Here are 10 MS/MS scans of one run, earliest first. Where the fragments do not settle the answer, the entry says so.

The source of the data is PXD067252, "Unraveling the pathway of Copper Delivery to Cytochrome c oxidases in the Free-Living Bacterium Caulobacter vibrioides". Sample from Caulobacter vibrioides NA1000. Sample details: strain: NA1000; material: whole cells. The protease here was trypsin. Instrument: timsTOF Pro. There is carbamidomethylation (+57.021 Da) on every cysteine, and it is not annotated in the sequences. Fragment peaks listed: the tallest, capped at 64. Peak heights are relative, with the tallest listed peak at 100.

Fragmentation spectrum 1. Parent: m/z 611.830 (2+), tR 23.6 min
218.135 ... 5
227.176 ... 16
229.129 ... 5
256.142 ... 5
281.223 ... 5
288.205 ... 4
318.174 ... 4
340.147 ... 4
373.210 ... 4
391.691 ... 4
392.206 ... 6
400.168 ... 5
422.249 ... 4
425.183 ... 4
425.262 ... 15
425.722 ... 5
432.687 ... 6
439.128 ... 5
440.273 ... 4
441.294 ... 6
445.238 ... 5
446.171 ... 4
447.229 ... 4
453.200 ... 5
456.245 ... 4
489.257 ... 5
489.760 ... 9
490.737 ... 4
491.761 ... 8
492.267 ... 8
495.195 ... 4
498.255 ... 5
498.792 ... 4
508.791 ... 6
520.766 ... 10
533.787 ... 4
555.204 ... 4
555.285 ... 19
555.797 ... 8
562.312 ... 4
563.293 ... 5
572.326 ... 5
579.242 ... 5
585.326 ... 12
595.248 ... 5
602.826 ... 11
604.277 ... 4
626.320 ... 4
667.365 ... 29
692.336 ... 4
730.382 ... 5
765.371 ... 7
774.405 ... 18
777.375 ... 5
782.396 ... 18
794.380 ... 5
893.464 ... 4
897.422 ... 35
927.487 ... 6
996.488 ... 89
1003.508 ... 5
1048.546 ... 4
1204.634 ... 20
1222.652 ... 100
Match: LLVDDNQHIR [0.99]
What each peak is: 1222.652 precursor, 996.488 y8, 897.422 y7, 667.365 y5, 555.285 y9 2+, 782.396 y6, 227.176 b2, 425.262 y3, 602.826 precursor-H2O 2+, 765.371 y6-NH3, 495.195 int(DNQH), 1048.546 b9, 288.205 y2

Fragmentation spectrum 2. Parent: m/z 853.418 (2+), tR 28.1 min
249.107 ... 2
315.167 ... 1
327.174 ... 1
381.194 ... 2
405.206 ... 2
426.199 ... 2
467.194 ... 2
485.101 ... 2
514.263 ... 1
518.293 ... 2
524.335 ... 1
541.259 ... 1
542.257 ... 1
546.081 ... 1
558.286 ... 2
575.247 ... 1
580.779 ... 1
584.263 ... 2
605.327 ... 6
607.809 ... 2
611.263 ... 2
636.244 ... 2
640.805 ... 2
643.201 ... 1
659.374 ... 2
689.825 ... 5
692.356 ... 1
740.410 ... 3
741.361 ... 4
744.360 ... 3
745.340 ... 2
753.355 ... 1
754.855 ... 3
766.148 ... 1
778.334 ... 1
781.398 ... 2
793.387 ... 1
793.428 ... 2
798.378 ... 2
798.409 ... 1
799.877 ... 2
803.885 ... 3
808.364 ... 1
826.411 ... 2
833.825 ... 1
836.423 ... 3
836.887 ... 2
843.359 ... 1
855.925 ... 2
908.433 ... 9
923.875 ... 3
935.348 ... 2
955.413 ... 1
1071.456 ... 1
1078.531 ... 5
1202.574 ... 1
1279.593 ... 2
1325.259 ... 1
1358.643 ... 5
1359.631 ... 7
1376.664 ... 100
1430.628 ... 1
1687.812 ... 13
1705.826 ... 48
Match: VTEPNSGLDTSSLETR [0.99]
What each peak is: 1376.664 y13, 1705.826 precursor, 908.433 y8, 1359.631 y13-NH3, 605.327 y5, 1078.531 y10, 1358.643 y13-H2O, 744.360 y14-H2O 2+, 803.885 y15 2+, 518.293 y4, 611.263 b6-NH3, 1279.593 y12, 405.206 y3, 584.263 int(PNSGLD), 541.259 b5, 753.355 y14 2+, 692.356 y6, 798.409 b8

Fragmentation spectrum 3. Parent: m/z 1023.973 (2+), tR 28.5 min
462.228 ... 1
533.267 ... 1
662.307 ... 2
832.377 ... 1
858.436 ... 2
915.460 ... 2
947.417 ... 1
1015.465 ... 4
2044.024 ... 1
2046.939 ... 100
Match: PAAGSTAFEDANGPVEADTAR [0.90]
What each peak is: 2046.939 precursor, 1015.465 precursor-NH3 2+, 662.307 y6, 858.436 y8, 915.460 y9, 462.228 y4, 533.267 y5, 832.377 b9, 947.417 b10

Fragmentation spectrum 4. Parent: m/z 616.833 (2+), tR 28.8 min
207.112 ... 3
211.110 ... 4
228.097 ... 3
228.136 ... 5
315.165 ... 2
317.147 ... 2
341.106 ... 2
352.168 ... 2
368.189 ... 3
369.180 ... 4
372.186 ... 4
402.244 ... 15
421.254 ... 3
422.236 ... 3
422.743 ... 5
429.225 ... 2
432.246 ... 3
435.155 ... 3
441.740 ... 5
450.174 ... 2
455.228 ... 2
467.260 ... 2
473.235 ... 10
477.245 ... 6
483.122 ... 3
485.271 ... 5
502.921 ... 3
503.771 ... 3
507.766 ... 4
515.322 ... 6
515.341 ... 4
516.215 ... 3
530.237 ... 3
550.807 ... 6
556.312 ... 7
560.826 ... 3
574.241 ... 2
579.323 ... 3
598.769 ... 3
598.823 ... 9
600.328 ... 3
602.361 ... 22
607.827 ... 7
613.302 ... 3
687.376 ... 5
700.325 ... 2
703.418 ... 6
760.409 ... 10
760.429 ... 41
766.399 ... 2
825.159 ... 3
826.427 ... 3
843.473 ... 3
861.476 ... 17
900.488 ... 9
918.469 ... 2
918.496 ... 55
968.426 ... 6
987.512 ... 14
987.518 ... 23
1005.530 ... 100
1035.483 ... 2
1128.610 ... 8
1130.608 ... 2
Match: NLSGTGTSLGIGR [0.99]
What each peak is: 1005.530 y11, 918.496 y10, 760.429 y8, 987.518 y11-H2O, 602.361 y6, 861.476 y9, 402.244 y4, 473.235 b5, 900.488 y10-H2O, 607.827 precursor-H2O 2+, 550.807 y12-H2O 2+, 228.136 b2, 372.186 b4, 843.473 y9-H2O, 422.236 y9-H2O 2+, 315.165 b3, 700.325 b8-H2O, 455.228 b5-H2O, 317.147 int(GTGT)

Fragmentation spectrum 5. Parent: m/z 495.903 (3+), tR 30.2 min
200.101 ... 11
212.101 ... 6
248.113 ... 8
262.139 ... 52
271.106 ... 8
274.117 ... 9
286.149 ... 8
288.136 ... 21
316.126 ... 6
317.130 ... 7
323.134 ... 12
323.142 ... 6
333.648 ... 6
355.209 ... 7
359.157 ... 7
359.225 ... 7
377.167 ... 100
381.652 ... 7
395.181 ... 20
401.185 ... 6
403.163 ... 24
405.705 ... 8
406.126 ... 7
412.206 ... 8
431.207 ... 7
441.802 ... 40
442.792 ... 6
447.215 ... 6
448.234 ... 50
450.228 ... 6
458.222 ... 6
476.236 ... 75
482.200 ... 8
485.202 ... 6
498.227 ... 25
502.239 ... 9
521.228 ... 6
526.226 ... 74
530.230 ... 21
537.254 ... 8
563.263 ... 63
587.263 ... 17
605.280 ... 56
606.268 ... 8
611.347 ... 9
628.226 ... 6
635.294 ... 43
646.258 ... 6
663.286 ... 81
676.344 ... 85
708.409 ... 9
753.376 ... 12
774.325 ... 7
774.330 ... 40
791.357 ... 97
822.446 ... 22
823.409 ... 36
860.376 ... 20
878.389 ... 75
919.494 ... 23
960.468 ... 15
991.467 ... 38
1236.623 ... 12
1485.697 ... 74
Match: QAS(-h2o)QEHFLDLCR [0.55]; QASQE(-h2o)HFLDLCR [0.30]
The fragments leave the site open.
What each peak is, taking the likeliest candidate: 676.344 y5, 663.286 b6, 526.226 b5, 1485.697 precursor, 563.263 y4, 448.234 y3, 635.294 y10-NH3 2+, 823.409 y6, 498.227 a5, 960.468 y7, 200.101 b2, 412.206 y6 2+, 431.207 y3-NH3, 323.142 b6-H2O 2+, 646.258 b6-NH3

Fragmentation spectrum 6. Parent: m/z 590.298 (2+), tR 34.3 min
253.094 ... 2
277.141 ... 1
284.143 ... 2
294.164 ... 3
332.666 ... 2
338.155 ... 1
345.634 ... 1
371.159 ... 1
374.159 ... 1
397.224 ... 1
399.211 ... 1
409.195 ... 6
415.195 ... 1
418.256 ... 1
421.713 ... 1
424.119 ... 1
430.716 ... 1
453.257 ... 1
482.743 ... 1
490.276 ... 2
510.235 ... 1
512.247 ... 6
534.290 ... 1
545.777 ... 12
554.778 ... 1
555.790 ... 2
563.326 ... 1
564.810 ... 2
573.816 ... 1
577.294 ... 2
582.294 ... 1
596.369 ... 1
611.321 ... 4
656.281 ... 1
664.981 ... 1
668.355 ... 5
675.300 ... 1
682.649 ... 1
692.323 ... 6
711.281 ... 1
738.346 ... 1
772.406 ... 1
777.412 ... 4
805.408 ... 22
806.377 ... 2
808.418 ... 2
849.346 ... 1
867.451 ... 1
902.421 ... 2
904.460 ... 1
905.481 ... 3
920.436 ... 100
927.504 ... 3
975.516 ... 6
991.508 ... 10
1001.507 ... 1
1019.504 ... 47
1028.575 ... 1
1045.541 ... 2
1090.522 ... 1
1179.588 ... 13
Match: DHRPWLDVAA [0.99]
What each peak is: 920.436 b7, 1019.504 b8, 805.408 b6, 1179.588 precursor, 545.777 b9 2+, 991.508 a8, 692.323 b5, 409.195 b3, 512.247 int(PWLD), 777.412 a6, 611.321 int(PWLDV), 927.504 y8, 902.421 b7-H2O, 253.094 b2, 577.294 int(HRPW), 675.300 b5-NH3, 397.224 int(PWL), 1001.507 b8-H2O, 1090.522 b9, 415.195 int(WLD), 338.155 b5-NH3 2+

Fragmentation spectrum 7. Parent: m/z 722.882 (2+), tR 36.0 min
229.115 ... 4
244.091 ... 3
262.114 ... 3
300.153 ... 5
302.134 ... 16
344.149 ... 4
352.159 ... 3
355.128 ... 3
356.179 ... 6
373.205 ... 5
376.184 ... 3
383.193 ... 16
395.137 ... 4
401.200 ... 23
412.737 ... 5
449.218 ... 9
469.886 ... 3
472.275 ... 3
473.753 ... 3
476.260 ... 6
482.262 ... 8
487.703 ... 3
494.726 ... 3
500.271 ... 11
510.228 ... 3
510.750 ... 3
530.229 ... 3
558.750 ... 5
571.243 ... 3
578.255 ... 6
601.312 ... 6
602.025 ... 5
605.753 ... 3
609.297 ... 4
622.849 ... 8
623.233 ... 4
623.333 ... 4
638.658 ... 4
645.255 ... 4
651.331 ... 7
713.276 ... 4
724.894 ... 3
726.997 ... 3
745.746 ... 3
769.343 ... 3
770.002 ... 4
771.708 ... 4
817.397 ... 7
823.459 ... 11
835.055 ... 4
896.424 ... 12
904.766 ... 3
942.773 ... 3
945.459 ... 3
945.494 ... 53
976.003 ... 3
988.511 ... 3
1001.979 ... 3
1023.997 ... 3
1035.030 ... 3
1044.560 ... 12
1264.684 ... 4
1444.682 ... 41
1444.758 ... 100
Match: AETVVPDRPFWK [0.50]
What each peak is: 1444.758 precursor, 945.494 y7, 401.200 b4, 383.193 b4-H2O, 302.134 b3, 1044.560 y8, 500.271 b5, 622.849 y10 2+, 482.262 b5-H2O, 373.205 a4, 472.275 a5

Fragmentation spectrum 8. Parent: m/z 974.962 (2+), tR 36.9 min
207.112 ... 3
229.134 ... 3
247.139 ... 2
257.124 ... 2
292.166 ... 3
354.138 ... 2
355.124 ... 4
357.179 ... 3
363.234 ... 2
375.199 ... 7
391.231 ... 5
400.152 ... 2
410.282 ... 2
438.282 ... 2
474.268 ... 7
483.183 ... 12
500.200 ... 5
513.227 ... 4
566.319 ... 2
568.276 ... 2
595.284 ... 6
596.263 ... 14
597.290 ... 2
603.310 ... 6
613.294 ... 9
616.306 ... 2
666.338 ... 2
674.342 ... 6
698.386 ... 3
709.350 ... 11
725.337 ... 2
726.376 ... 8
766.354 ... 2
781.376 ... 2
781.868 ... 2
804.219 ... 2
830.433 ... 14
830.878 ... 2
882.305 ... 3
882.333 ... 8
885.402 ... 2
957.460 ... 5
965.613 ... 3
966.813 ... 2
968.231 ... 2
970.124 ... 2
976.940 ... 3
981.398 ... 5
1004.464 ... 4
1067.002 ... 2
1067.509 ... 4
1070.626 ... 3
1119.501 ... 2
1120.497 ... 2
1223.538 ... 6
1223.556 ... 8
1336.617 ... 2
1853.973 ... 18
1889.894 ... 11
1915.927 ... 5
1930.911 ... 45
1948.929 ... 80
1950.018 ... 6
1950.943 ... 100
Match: QQDQLIDYDGVAEVAQ(deam)R [0.95]
What each peak is: 1948.929 precursor, 596.263 b5-NH3, 830.433 y8, 483.183 b4-NH3, 709.350 b6-NH3, 613.294 b5, 726.376 b6, 1223.556 y11, 474.268 y4, 375.199 y3, 595.284 b5-H2O, 603.310 y5, 674.342 y6, 1004.464 b8, 355.124 b3-NH3, 698.386 a6, 357.179 int(DQL), 1120.497 b9 13C, 1336.617 y12, 1119.501 b9, 257.124 b2, 354.138 b3-H2O

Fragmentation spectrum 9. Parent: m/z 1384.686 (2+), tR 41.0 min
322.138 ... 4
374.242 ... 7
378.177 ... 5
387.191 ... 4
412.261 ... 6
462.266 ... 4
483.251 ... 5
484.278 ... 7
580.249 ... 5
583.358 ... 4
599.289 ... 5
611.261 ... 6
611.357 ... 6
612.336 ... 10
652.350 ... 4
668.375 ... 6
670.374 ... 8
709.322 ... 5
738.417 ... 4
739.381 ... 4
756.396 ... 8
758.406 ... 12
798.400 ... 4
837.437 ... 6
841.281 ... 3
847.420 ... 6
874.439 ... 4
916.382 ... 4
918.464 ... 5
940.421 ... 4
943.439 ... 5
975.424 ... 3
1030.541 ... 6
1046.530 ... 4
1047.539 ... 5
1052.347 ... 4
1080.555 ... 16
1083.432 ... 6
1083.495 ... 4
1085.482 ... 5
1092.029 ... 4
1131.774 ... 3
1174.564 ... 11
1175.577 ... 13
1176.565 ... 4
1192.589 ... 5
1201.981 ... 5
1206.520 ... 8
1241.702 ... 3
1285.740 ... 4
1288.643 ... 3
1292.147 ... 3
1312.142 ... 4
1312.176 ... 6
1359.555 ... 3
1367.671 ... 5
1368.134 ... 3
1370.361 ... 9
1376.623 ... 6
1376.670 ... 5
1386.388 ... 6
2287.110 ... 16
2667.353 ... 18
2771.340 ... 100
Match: VN(deam)AVVQGSPLDPATMIGAQASEEQLNK [0.75]; VNAVVQGSPLDPATMIGAQ(deam)ASEEQLNK [0.05]
The fragments leave the site open.
What each peak is, taking the likeliest candidate: 1175.577 y11 13C, 1174.564 y11, 612.336 b6, 756.396 b8, 484.278 b5, 374.242 y3, 847.420 y7, 918.464 y8, 1192.589 y23 2+, 1047.539 y9 13C, 1046.530 y9

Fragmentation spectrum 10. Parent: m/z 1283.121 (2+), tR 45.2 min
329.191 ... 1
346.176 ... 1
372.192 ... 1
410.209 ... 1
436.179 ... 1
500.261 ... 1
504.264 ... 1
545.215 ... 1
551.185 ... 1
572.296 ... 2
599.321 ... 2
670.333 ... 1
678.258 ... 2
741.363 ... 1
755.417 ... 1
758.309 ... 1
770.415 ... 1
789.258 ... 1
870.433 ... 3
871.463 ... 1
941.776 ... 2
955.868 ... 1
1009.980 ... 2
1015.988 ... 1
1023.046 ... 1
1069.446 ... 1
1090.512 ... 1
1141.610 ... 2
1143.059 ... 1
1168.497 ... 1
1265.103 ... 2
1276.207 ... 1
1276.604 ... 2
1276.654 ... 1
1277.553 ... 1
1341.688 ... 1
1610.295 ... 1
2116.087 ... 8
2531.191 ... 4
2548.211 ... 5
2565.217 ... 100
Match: AGQSSMDEFLTGLSGTLN(deam)GVVNGPGR [0.80]
What each peak is: 2565.217 precursor, 870.433 y9, 599.321 y6, 1141.610 y12, 789.258 b8-NH3, 1341.688 y14, 329.191 y3, 871.463 y18-H2O 2+, 500.261 y5, 755.417 y8